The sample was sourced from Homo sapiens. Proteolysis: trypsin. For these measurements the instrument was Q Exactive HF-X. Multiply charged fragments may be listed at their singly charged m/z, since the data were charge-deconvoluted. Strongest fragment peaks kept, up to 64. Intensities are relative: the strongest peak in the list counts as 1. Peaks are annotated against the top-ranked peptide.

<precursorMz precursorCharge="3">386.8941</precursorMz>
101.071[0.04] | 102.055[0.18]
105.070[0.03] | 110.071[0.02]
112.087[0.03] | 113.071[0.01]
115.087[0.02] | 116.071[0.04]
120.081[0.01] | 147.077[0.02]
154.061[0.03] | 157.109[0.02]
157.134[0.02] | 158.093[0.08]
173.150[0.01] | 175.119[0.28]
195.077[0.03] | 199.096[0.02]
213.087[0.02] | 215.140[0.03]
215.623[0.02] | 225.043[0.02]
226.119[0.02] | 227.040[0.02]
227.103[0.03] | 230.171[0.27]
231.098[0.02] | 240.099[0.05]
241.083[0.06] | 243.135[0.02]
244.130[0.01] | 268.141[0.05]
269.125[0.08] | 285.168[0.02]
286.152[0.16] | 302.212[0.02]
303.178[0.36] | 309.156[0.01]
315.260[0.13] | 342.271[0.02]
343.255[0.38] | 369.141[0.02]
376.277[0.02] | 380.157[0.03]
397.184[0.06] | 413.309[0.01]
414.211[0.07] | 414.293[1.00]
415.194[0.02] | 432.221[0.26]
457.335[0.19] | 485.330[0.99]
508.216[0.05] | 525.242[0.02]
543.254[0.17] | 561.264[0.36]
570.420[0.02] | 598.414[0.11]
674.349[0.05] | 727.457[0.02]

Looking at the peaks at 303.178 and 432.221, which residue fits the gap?
Gap: 129.043 | Match: glutamate (E) | Residue mass: 129.043

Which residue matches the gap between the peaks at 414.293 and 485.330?
Observed 71.037, residue mass 71.037, matched to alanine (A).

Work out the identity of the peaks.
immonium Q 101.071, immonium E 102.055, immonium R-NH3 112.087, y1-H2O 157.109, y1-NH3 158.093, y1 175.119, internal LE-CO 215.140, cleaved tag 230.171, internal LE 243.135, y2-H2O 285.168, y2-NH3 286.152, y2 303.178, a1 315.260, b1 343.255, y3-H2O 414.211, b2 414.293, y3-NH3 415.194, y3 432.221, a3 457.335, b3 485.330, y4-H2O 543.254, y4 561.264, a4 570.420, b4 598.414, y5 674.349, b5 727.457

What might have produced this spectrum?
(tmt)-LAALEEQR
How sure: very strong

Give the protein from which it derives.
Pescadillo homolog (PES1, O00541), residues 496 to 503.

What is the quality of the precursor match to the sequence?
That is an error of -0.2 ppm, since the calculated m/z is 386.8942.

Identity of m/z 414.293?
Identity of m/z 414.293: b2 - the first 2 residues (LA), charge 1+.